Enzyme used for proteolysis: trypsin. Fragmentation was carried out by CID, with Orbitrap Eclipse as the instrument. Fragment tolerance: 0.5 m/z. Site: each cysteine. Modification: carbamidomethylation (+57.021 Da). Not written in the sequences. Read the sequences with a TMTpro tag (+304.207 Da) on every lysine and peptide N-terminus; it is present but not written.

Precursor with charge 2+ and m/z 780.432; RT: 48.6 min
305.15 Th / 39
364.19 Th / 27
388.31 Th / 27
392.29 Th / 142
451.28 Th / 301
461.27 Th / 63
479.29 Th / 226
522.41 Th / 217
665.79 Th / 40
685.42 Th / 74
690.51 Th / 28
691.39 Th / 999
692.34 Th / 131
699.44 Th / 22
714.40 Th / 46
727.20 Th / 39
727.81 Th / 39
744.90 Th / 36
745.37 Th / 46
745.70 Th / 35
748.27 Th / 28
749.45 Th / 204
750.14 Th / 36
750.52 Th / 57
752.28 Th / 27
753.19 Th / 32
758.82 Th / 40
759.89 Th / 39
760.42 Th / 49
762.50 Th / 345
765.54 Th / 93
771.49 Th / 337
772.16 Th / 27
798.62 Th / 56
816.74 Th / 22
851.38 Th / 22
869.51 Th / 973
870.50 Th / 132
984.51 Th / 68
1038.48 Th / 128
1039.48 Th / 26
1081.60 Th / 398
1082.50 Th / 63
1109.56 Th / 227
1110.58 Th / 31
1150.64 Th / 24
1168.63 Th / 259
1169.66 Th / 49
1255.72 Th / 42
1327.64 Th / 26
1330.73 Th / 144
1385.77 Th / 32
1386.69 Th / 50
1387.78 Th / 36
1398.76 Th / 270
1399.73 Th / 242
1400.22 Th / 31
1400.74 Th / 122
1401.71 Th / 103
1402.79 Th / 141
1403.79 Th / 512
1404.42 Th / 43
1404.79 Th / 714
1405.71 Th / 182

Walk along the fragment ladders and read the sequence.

The uncharged mass of the precursor at m/z 780.432 (2+) is 1558.849 Da.

In the y series, reading runs from the C-terminus and begins at water plus a proton (19.018):
y2 522.41: +503.39 = a gap, perhaps A + K(+304.21)
y3 685.42: +163.01 = Y
y5 869.51: +184.09 = a gap, perhaps A + L/I, or P + S
y6 984.51: +115.00 = D
y7 1081.60: +97.09 = P
y8 1168.63: +87.03 = S
Delta (MH+ - last y): 391.23 = S with the terminal +304.21

b ions, from the N-terminus, starting at a proton (1.007):
b1 392.29: +391.28 = S with the terminal +304.21
b2 479.29: +87.00 = S
b4 691.39: +212.10 = a gap, perhaps D + P, or L/I + V
b? 1038.48: +347.09 = residues not identified by this step
b? 1109.56: +71.08 = A
From the last b ion to the whole peptide (MH+, less water): 432.29 = K(+304.21)

Reading, N- to C-terminus: SSPD[gap 184.09]YAK (unresolved stretches are given as masses).

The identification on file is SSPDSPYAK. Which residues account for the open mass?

SP weighs 184.085, for the gap of 184.09.
Its calculated mass is 1558.849 Da, and the precursor gives 1558.849.

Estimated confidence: 99%
What each peak is:
a1: 364.19
b1: 392.29
a2 or y1: 451.28
b2-H2O: 461.27
b2: 479.29
y2: 522.41
y3: 685.42
b4: 691.39
b4 isotope: 692.34
b5-H2O: 760.42
y4-NH3: 765.54
parent-H2O 2+: 771.49
y5: 869.51
y5 isotope: 870.50
y6: 984.51
b7: 1038.48
b7 isotope: 1039.48
y7: 1081.60
y7 isotope: 1082.50
b8: 1109.56
b8 isotope: 1110.58
y8-H2O: 1150.64
y8: 1168.63
y8 isotope: 1169.66